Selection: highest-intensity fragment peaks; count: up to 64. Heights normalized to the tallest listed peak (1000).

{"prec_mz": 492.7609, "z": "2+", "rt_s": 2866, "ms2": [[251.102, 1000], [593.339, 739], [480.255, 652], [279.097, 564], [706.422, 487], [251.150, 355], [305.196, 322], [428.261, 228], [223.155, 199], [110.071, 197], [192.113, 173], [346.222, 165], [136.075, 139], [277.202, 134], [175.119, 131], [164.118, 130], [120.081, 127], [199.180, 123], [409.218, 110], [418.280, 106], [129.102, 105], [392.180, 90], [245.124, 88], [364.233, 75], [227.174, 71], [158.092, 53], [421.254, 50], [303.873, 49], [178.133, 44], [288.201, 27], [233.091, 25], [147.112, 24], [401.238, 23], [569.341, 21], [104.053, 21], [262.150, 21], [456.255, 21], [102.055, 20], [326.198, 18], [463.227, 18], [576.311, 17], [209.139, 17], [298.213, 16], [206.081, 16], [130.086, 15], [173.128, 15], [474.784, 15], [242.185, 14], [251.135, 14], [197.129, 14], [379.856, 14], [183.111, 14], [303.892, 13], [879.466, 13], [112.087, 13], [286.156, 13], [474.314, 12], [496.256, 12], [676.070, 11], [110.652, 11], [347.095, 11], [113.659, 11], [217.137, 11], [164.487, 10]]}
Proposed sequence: DYLIAFSR
Reliability: near certain, 99%
Modifications: none | Molecular formula: C46H69N11O13 | Monoisotopic mass: 983.5076 Da | Explained intensity: 61% | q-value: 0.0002 | From protein: F-BAR and double SH3 domains protein 2 (FCHSD2, O94868) | Residues: 247-254 | Protein's organism: Homo sapiens | Precursor neutral mass: 983.507 Da
Annotated peaks: imm(R-NH3) 112.09 | imm(F) 120.08 | imm(Y) 136.08 | y1-NH3 158.09 | y1 175.12 | int(LI-CO) 199.18 | int(LI) 227.17 | y2-NH3 245.12 | a2 251.10 | y2 262.15 | b2 279.10 | int(LIA) 298.21 | b3 392.18 | y3 409.22 | y4-NH3 463.23 | y4 480.26 | y5 593.34 | y6 706.42

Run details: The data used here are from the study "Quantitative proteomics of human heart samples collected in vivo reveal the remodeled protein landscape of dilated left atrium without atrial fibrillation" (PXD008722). The sample under study is from Homo sapiens. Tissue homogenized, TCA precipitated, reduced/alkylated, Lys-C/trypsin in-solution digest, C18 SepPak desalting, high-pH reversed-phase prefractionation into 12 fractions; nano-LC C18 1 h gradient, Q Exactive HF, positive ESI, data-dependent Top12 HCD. Experimental condition: material: right atrium biopsy; clinical group: mitral valve regurgitation; fraction: 12. Proteolytic enzyme: trypsin. Ions fragmented via HCD.